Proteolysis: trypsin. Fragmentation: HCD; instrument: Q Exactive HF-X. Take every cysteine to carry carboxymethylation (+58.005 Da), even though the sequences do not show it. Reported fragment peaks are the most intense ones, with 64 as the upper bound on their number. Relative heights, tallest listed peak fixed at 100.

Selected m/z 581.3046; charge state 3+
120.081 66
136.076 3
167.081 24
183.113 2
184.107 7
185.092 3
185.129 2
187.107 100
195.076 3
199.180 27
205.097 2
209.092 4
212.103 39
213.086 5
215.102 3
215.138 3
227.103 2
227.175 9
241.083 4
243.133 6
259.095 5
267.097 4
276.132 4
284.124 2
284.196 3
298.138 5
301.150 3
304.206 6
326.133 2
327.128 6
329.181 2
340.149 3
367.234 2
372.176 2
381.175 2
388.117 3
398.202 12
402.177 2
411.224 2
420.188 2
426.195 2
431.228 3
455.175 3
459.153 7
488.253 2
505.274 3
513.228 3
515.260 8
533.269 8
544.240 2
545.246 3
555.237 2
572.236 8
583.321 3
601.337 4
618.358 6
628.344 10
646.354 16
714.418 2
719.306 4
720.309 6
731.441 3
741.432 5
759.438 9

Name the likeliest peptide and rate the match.
IIGFGSALLEEVDPNPA
Probability correct: 99%

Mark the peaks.
120.081 = immonium F | 184.107 = int PN-CO | 185.092 = int DP-CO | 185.129 = int AL | 187.107 = y2+ | 199.180 = a2+ | 205.097 = int GF | 212.103 = int PN | 213.086 = int DP | 215.102 = int VD | 215.138 = int LE-CO | 227.175 = b2+ | 243.133 = int LE | 284.124 = y3-NH3+ | 284.196 = b3+ | 301.150 = y3+ | 327.128 = int DPN | 329.181 = int GSAL | 372.176 = int LEE | 381.175 = y4-NH3+ | 398.202 = y4+ | 426.195 = int VDPN | 513.228 = y5+ | 618.358 = a7+ | 628.344 = b7-H2O+ | 646.354 = b7+ | 731.441 = a8+ | 741.432 = b8-H2O+ | 759.438 = b8+

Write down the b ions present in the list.
b2, b3, b7 and b8.

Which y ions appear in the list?
y2, y3, y4 and y5.

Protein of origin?
AP-2 complex subunit alpha-2 (Ap2a2, P17427, Mus musculus), residues 869 to 885 (shared; other genes: 2).

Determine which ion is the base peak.
mz=187.107; ion=y2+; description=the last 2 residues (PA), charge 1+